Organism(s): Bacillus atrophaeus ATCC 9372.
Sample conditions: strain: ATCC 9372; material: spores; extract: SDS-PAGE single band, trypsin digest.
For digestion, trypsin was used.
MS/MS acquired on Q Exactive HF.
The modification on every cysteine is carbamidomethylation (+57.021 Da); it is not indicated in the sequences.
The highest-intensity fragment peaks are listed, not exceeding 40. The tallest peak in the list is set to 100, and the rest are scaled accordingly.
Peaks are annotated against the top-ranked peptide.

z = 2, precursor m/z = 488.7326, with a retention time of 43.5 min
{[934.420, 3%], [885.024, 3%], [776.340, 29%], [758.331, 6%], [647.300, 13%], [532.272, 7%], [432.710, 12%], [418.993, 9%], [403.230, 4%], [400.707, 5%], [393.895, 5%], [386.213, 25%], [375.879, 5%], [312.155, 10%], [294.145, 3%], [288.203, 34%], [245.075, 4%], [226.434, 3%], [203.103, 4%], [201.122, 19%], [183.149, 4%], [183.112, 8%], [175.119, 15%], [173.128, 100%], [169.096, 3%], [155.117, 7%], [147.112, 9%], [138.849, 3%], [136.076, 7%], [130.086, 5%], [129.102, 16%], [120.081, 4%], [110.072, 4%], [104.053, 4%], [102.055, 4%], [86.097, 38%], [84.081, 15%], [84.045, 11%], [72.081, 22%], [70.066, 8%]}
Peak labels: 84.045 [Imm-E-H2O], 86.097 [Imm-L/I], 102.055 [Imm-E], 173.128 [a_2], 175.119 [y_1], 183.112 [b_2-H2O], 201.122 [b_2], 245.075 [internal ED], 288.203 [y_2], 312.155 [b_3-H2O], 403.230 [y_3], 532.272 [y_4], 647.300 [y_5], 758.331 [y_6-H2O], 776.340 [y_6]
Sequences that fit:
  SLEDEDIR (0.99)
Molecular formula: C39H65N11O18; Theoretical neutral mass: 975.4509 Da; Precursor mass error: -0.3 ppm; Protein: Anti-sigma F factor antagonist (BATR1942_10015, A0ABN3Z9X7); Position in protein: 37-44; Protein's organism: Bacillus atrophaeus; Precursor neutral mass: 975.451 Da